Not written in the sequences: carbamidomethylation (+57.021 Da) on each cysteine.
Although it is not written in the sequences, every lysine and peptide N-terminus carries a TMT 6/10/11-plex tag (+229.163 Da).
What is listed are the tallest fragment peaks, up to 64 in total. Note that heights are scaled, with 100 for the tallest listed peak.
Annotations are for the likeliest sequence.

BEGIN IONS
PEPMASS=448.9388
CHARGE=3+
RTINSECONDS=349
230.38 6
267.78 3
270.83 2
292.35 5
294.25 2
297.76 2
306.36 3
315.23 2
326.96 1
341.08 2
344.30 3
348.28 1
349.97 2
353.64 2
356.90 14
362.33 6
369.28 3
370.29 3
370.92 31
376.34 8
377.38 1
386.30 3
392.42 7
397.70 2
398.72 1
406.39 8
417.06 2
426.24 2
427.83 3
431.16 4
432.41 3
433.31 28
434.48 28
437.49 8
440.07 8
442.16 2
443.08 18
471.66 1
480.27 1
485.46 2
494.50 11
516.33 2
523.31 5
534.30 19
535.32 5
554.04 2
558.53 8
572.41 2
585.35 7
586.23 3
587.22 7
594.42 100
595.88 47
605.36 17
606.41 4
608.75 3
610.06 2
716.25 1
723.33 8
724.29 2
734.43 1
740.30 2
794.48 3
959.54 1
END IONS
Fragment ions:
- 267.78: y3^2
- 306.36: b4^2
- 370.92: b5^2
- 376.34: y1
- 377.38: y1 isotope
- 386.30: b1
- 406.39: b6^2
- 433.31: y2
- 443.08: parent-H2O^3
- 485.46: b8^2
- 523.31: b3-NH3
- 534.30: y3
- 535.32: y3 isotope
- 605.36: y4
- 606.41: y4 isotope
- 740.30: b5
Top candidate: RPGAEATGK (prob. 0.99)
Modifications: only the fixed ones
Molecular formula: C52[13C]8H103N15[15N]2O17
Share of listed intensity explained: 32%
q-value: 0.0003
Taxon: Homo sapiens
Precursor neutral mass: 1343.795 Da
Order not shown by the fragments: P2-A4

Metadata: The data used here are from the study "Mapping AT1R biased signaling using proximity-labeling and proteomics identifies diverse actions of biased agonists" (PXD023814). Biological source: Homo sapiens. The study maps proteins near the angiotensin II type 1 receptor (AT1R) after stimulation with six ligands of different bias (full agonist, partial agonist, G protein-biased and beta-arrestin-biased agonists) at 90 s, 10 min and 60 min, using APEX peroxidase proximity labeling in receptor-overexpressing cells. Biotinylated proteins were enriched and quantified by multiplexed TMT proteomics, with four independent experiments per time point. Sample conditions: material: cells (streptavidin-enriched proximity-labeled proteins); genotype: doxycycline-inducible AT1R-APEX overexpression; extract: biotin-streptavidin enrichment; method: TMT multiplexed labeling, Orbitrap. Proteolysis was carried out with trypsin. Acquired with CID fragmentation. Expect fragment mass errors of up to 0.5 m/z.